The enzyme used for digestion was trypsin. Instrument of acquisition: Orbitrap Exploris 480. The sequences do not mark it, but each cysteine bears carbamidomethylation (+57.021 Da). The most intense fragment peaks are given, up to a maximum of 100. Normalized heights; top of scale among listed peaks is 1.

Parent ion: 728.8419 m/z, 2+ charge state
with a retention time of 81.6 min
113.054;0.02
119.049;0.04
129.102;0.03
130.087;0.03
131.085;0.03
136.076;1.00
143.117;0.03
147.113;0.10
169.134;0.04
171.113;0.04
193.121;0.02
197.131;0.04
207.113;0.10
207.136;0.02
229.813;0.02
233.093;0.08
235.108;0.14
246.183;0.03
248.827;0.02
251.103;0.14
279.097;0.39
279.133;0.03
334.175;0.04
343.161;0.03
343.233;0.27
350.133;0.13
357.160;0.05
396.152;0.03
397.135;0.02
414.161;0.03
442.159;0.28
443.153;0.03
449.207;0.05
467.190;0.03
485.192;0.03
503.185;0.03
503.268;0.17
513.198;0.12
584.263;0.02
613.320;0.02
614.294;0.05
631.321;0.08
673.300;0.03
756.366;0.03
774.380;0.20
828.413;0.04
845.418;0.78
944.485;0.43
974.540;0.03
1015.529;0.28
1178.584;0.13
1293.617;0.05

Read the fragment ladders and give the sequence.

Converting the precursor at m/z 728.8419 (2+) to neutral mass gives 1455.669 Da.

Stepping through the y ions from the C-terminus, beginning from water plus a proton (19.018):
y1 147.113: +128.095 = K
y2 246.183: +99.070 = V
y3 343.233: +97.050 = P
y4 503.268: +160.035 = C(+57.02)
y5 631.321: +128.053 = Q
y6 774.380: +143.059 = E(+14.02)
y7 845.418: +71.038 = A
y8 944.485: +99.067 = V
y9 1015.529: +71.044 = A
y10 1178.584: +163.055 = Y
y11 1293.617: +115.033 = D
Intact peptide (MH+) less the final y ion: 163.06 = Y

b ions read from the N-terminal end; the starting point is a proton (1.007):
b2 279.097: +278.090 = possibly D + Y, or F + M, or M + M(+15.99) (order not shown)
b3 442.159: +163.062 = Y
b4 513.198: +71.039 = A

Assigned peptide YDYAVAE(+14.02)QCPVK, theoretical mass 1455.670 Da.

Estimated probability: 0.90
Ion assignments:
129.102,y1-H2O
130.087,y1-NH3
136.076,imm. Y
143.117,internal-AV-CO
147.113,y1
171.113,internal-AV
207.113,internal-YA-CO
235.108,internal-YA
246.183,y2
251.103,a2
279.097,b2
334.175,internal-YAV
343.161,internal-AE(+14.02)Q
343.233,y3
350.133,internal-DYA
357.160,internal-CPV
414.161,a3
442.159,b3
503.268,y4
513.198,b4
614.294,y5-NH3
631.321,y5
756.366,y6-H2O
774.380,y6
845.418,y7
944.485,y8
1015.529,y9
1178.584,y10
1293.617,y11